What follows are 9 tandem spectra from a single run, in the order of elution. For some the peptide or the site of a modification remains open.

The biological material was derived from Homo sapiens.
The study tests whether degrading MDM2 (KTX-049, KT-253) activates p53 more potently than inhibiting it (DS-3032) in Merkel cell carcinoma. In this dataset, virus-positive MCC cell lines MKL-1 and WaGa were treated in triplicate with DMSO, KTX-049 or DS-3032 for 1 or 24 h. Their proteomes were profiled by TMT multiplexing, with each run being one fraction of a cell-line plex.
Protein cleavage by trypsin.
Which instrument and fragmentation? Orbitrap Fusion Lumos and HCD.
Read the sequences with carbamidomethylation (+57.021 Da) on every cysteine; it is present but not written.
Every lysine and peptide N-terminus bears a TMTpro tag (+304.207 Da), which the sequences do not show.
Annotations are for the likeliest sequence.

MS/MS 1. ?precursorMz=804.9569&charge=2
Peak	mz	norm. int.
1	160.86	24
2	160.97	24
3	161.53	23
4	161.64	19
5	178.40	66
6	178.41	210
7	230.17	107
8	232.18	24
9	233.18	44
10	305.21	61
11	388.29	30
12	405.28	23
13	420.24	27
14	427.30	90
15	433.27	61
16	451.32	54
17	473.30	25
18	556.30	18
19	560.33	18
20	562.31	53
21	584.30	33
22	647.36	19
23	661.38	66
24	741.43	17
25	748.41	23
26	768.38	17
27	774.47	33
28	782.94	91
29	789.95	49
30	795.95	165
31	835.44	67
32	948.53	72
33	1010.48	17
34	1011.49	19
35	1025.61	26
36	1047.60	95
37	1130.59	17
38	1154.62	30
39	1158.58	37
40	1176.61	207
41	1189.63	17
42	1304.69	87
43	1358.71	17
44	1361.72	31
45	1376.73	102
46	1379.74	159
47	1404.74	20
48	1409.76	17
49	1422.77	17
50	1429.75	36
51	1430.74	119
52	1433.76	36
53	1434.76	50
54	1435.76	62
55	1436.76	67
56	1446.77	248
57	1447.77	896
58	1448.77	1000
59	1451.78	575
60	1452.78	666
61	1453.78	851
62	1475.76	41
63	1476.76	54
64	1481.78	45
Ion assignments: no ion series assigned
Proposed sequence: no confident match

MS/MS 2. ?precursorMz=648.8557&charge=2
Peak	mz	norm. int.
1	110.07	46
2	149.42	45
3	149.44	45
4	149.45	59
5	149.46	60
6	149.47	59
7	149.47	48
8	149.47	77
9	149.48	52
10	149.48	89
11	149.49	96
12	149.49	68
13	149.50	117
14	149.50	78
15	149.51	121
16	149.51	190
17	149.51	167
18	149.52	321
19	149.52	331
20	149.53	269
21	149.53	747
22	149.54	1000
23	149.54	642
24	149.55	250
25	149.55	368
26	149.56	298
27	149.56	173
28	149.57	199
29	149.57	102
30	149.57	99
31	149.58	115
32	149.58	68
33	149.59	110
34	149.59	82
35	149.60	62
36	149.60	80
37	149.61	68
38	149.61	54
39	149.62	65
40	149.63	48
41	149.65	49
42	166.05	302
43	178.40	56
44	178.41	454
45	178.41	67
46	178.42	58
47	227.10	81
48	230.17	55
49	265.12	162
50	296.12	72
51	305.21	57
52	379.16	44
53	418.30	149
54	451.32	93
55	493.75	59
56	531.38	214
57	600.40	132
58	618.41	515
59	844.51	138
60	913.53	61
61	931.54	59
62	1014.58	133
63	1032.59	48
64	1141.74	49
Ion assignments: y1 at 166.05; y2 at 265.12; b1 at 418.30; b2 at 531.38; b3 at 618.41; b5 at 844.51; b6 at 931.54; b7 at 1032.59; b3-H2O at 600.40; b6-H2O at 913.53; b7-H2O at 1014.58; intact tag at 305.21
Proposed sequence: LISPESTVM(+15.99)
Assignment confidence: very strong, 99%

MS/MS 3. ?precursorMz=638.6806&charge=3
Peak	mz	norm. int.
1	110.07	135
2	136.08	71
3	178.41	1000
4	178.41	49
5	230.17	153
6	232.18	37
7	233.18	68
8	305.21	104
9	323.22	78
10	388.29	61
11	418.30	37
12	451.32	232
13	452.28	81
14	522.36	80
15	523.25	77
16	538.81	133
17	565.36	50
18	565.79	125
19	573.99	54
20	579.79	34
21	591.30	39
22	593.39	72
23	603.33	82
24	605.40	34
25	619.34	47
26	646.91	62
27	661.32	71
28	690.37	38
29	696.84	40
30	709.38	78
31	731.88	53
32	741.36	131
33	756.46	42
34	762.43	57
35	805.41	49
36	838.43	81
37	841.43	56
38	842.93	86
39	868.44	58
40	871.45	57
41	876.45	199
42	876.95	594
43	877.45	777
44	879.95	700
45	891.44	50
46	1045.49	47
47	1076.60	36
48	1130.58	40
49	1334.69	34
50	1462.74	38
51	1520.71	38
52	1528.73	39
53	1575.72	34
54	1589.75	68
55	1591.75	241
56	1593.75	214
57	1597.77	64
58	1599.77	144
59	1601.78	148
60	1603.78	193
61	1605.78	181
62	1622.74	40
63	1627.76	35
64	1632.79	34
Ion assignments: no ion series assigned
Proposed sequence: unassigned

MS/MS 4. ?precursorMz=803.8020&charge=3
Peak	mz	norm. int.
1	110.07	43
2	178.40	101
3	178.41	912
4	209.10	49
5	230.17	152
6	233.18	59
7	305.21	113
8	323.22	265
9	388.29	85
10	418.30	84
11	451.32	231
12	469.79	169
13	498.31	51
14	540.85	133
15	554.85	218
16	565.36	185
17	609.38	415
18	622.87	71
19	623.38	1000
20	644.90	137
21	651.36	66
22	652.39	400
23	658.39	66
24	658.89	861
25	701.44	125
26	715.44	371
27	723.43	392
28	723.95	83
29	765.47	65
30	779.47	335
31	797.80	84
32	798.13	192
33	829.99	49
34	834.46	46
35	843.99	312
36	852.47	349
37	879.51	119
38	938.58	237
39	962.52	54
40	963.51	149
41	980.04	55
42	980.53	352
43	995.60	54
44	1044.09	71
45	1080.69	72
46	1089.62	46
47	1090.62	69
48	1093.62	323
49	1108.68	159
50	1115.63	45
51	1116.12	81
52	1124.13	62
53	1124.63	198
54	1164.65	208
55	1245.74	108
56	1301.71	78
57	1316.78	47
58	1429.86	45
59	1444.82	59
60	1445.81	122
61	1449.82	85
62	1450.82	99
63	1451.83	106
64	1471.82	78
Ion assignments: no ion series assigned
Proposed sequence: not identified

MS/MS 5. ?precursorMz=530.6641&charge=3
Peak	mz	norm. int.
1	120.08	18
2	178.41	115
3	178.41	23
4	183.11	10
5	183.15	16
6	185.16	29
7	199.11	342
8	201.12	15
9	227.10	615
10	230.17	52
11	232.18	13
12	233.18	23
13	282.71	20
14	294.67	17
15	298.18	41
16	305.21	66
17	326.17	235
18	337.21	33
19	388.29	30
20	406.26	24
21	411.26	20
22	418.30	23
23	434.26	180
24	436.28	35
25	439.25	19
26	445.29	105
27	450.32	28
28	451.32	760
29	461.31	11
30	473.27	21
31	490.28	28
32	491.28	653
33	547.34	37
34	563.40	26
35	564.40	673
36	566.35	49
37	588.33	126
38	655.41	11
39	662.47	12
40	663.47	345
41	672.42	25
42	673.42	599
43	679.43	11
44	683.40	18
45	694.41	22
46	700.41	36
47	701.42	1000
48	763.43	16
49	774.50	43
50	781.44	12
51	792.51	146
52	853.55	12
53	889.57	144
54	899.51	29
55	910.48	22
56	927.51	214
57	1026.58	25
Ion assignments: y1 at 451.32; y2 at 564.40; y2++ at 282.71; y3 at 663.47; y4 at 792.51; y5 at 889.57; y5++ at 445.29; b1 at 434.26; b2 at 491.28; b3 at 588.33; b4 at 701.42; b6 at 927.51; b7 at 1026.58; y4-H2O at 774.50; y5-H2O++ at 436.28; b2-H2O at 473.27; b4-H2O at 683.40; a1 at 406.26; a4 at 673.42; a6 at 899.51; PE-CO internal at 199.11; PE internal at 227.10; PEV internal at 326.17; IPEV internal at 439.25; intact tag at 305.21
Proposed sequence: EGPIPEVLK
Assignment confidence: very strong, 99%

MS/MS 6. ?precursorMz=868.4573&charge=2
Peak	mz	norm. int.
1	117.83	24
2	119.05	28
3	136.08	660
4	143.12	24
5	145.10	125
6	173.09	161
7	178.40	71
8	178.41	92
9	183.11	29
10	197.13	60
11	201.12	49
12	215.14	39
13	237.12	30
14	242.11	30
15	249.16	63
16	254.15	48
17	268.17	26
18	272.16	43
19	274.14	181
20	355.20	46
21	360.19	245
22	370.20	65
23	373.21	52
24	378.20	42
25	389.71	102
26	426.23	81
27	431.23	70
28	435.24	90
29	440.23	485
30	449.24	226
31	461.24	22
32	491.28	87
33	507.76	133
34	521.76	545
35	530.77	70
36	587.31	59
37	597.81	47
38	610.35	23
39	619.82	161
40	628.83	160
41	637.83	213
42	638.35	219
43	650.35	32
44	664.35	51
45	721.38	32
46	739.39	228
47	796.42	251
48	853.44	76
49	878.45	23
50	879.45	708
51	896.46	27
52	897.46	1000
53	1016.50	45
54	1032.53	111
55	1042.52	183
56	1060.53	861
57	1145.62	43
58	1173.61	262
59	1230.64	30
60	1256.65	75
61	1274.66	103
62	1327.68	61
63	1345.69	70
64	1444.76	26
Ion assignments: b2 at 491.28; b3 at 638.35; b4 at 739.39; b5 at 796.42; b6 at 897.46; b7 at 1060.53; b8 at 1173.61; b9 at 1274.66; b10 at 1345.69; b11 at 1444.76; y2-H2O at 173.09; y3-H2O at 274.14; y4-H2O at 373.21; b4-H2O at 721.38; b6-H2O at 879.45; b7-H2O at 1042.52; b9-H2O at 1256.65; b10-H2O at 1327.68; a3 at 610.35; a7 at 1032.53; a8 at 1145.62; VT-H2O internal at 183.11; IT-H2O internal at 197.13; VT internal at 201.12; IT internal at 215.14; TAV-H2O internal at 254.15; TAV internal at 272.16; TYI-H2O internal at 360.19; TYI internal at 378.20; YITA internal at 449.24; Y immonium at 136.08
Proposed sequence: GEFTGTYITAVTAT
Assignment confidence: very strong, 99%

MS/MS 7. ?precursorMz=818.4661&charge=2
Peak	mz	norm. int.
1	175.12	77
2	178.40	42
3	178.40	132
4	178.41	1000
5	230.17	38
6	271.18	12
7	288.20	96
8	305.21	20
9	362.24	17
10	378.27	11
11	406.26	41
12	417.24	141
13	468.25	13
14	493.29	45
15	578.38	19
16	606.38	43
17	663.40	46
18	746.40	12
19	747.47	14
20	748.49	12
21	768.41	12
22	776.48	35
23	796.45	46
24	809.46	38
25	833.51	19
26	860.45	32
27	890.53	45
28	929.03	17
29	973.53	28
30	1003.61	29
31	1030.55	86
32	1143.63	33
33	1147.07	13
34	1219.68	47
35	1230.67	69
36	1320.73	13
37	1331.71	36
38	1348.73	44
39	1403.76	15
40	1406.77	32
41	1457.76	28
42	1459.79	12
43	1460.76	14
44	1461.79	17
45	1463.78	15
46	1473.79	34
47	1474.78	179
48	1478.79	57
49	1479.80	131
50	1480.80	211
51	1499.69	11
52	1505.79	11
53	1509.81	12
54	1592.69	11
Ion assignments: y1 at 175.12; y2 at 288.20; y3 at 417.24; y6 at 746.40; y8 at 860.45; y9 at 973.53; y10 at 1030.55; y11 at 1143.63; y12 at 1230.67; b1 at 406.26; b2 at 493.29; b3 at 606.38; b4 at 663.40; b5 at 776.48; b6 at 833.51; b7 at 890.53; b8 at 1003.61; b10 at 1219.68; b11 at 1348.73; y2-NH3 at 271.18; a1 at 378.27; a3 at 578.38; a5 at 748.49; a11 at 1320.73; p-H2O++ at 809.46; intact tag at 305.21
Proposed sequence: TSIGLGGLTDELR
Assignment confidence: very strong, 99%

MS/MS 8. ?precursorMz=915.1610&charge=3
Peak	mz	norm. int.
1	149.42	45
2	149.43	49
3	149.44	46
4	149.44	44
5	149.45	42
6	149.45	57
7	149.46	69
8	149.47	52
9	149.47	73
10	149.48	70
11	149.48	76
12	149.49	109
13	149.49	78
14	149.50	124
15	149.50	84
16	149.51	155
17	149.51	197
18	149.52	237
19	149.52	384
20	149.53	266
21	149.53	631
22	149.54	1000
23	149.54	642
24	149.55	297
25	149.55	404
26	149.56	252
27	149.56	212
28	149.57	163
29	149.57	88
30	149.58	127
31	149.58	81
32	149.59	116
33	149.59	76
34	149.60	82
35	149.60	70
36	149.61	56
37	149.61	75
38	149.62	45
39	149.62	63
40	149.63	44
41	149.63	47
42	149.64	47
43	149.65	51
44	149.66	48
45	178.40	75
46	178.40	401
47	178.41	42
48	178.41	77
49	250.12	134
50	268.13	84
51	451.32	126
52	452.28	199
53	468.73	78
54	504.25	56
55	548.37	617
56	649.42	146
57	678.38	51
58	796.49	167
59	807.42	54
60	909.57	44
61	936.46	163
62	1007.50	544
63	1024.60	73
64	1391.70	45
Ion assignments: y1 at 451.32; y2 at 548.37; y3 at 649.42; y4 at 796.49; y5 at 909.57; y6 at 1024.60; b1 at 452.28; b3 at 678.38; b4 at 807.42; b5 at 936.46; b6 at 1007.50; b10 at 1391.70
Proposed sequence: FPEEEAPSTVLSQN(+0.98)LFTPK
Assignment confidence: very strong, 98%

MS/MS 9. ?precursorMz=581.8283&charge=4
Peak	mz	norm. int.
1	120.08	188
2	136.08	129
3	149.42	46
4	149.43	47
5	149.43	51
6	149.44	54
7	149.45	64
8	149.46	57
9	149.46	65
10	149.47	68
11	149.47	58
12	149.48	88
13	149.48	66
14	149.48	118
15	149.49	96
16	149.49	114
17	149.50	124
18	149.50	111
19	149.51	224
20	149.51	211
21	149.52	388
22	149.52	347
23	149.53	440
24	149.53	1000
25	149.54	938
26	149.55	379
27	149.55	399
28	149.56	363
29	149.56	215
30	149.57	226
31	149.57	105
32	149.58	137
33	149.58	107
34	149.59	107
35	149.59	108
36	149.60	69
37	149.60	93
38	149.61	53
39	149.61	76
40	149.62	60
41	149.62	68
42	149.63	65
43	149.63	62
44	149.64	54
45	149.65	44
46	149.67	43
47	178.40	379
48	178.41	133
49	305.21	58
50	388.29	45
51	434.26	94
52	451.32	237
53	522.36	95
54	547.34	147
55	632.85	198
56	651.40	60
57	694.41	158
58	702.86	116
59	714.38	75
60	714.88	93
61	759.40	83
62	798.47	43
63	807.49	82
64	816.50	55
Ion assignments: no ion series assigned
Proposed sequence: no peptide assigned